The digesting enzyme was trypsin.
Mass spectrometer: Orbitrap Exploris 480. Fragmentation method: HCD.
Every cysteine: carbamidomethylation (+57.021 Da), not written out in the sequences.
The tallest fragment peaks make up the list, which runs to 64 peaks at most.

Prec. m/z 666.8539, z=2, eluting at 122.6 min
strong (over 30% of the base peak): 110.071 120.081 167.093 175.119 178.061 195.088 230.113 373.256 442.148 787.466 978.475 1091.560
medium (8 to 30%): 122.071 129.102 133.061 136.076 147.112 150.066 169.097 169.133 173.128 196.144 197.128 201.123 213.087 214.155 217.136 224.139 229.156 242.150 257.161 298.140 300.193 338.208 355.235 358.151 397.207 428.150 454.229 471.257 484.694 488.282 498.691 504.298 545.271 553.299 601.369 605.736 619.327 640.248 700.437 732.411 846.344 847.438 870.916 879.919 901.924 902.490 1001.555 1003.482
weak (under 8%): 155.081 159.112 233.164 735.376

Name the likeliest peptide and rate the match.
  QLLMDLDVVMR (prob. 0.99)

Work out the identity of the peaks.
y1 at 175.12, a2 at 214.16, b2-H2O at 224.14, b2 at 242.15, b3-NH3 at 338.21, b3 at 355.24, y4 at 504.30, y5 at 619.33, y6 at 732.41, y7 at 847.44, y8 at 978.48, y9 at 1091.56

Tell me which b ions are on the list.
b2 and b3.

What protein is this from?
Dual specificity mitogen-activated protein kinase kinase 4 (Map2k4, P47809), residues 142 to 152.

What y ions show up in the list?
y1, y4, y5, y6, y7, y8 and y9.

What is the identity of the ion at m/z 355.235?
The peak at m/z 355.235 is the ion b3, which here means the first 3 residues (QLL), charge 1+.